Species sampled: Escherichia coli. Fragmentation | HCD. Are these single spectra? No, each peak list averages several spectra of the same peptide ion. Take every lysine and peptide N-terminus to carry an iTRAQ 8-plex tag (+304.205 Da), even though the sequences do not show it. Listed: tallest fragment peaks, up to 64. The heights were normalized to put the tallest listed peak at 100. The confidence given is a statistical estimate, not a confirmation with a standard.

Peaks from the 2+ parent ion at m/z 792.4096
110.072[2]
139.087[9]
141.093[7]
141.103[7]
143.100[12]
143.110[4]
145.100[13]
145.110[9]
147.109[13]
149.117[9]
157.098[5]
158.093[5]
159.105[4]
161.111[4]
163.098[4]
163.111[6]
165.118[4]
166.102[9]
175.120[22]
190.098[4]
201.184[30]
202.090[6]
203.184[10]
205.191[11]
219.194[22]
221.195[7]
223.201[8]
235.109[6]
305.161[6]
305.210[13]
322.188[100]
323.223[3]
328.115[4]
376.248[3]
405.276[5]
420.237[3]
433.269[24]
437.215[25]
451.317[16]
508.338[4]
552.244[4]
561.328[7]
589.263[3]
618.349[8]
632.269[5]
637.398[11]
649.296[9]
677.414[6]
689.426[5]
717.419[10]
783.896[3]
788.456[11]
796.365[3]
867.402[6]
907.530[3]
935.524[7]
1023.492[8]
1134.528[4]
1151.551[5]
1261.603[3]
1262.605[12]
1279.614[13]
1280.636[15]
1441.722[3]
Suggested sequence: QQGVAFPN(deam)DFR
Confidence in the match: very high, 99%
Other contenders: none close
PTMs: deamidation on N8 | Chemical formula: C64[13C]7H106N19[15N]O21 | Calculated mass: 1582.8047 Da | Explained intensity: 50% | Source protein: Lysine--tRNA ligase, heat inducible (lysU, P0A8N5) | Taxon: Escherichia coli | Stretches of unproven order: none
Assignments:
110.072[2] [?]
139.087[9] [?]
141.093[7] [?]
141.103[7] [?]
143.100[12] [?]
143.110[4] [?]
145.100[13] [?]
145.110[9] [?]
147.109[13] [?]
149.117[9] [?]
157.098[5] [GV internal]
158.093[5] [y1-NH3]
159.105[4] [?]
161.111[4] [?]
163.098[4] [?]
163.111[6] [?]
165.118[4] [?]
166.102[9] [?]
175.120[22] [y1]
190.098[4] [?]
201.184[30] [?]
202.090[6] [?]
203.184[10] [?]
205.191[11] [?]
219.194[22] [?]
221.195[7] [?]
223.201[8] [?]
235.109[6] [?]
305.161[6] [y2-NH3]
305.210[13] [cleaved tag]
322.188[100] [y2]
323.223[3] [?]
328.115[4] [PN(deam)D internal]
376.248[3] [?]
405.276[5] [a1]
420.237[3] [?]
433.269[24] [b1]
437.215[25] [y3]
451.317[16] [?]
508.338[4] [?]
552.244[4] [y4]
561.328[7] [b2]
589.263[3] [?]
618.349[8] [b3]
632.269[5] [y5-NH3]
637.398[11] [?]
649.296[9] [y5]
677.414[6] [?]
689.426[5] [a4]
717.419[10] [b4]
783.896[3] [precursor-NH3 2+]
788.456[11] [b5]
796.365[3] [y6]
867.402[6] [y7]
907.530[3] [a6]
935.524[7] [b6]
1023.492[8] [y9]
1134.528[4] [y10-NH3]
1151.551[5] [y10]
1261.603[3] [?]
1262.605[12] [?]
1279.614[13] [?]
1280.636[15] [?]
1441.722[3] [?]